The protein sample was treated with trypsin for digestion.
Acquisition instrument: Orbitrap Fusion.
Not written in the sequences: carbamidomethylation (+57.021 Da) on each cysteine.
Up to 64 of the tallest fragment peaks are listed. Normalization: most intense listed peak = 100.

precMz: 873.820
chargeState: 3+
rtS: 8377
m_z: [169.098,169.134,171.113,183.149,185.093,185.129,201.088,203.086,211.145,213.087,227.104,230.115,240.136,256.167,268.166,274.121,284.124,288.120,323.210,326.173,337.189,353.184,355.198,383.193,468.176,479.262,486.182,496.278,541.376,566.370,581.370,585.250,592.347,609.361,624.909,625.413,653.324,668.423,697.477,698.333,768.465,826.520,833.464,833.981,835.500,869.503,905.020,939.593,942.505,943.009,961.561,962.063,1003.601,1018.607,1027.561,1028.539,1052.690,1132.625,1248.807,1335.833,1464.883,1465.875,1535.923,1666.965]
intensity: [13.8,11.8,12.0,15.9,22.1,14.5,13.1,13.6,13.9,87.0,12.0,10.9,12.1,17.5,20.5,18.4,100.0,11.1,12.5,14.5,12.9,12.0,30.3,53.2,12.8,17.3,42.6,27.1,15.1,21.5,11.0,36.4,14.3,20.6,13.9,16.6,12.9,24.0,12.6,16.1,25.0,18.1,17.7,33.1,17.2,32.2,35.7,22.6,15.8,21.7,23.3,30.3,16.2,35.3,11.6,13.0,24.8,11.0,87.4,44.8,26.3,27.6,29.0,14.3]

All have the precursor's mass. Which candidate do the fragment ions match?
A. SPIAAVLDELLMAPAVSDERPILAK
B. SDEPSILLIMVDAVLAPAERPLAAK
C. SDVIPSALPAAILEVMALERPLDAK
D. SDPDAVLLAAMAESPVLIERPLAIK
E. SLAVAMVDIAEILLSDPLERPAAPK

D
Matched b and y ions per candidate: 4 for A, 0 for B, 0 for C, 20 for D and 0 for E.

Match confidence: 99%
Interpreted peaks: internal-LAA (256.167), internal-AAM (274.121), internal-PDA (284.124), internal-AES (288.120), internal-PDAV (383.193), b5-H2O (468.176), b5 (486.182), internal-PDAVL (496.278), y5 (541.376), b6 (585.250), internal-PDAVLL (609.361), y11++ (624.909), y11++ M+1 (625.413), y12++ (668.423), y6 (697.477), b7 (698.333), y14++ (768.465), y7 (826.520), y15++ (833.981), y16++ (869.503), y17++ (905.020), y8 (939.593), y18++ (961.561), y18++ M+1 (962.063), y9 (1052.690), y11 (1248.807), y12 (1335.833), y13 (1464.883), y13 M+1 (1465.875), y14 (1535.923), y15 (1666.965)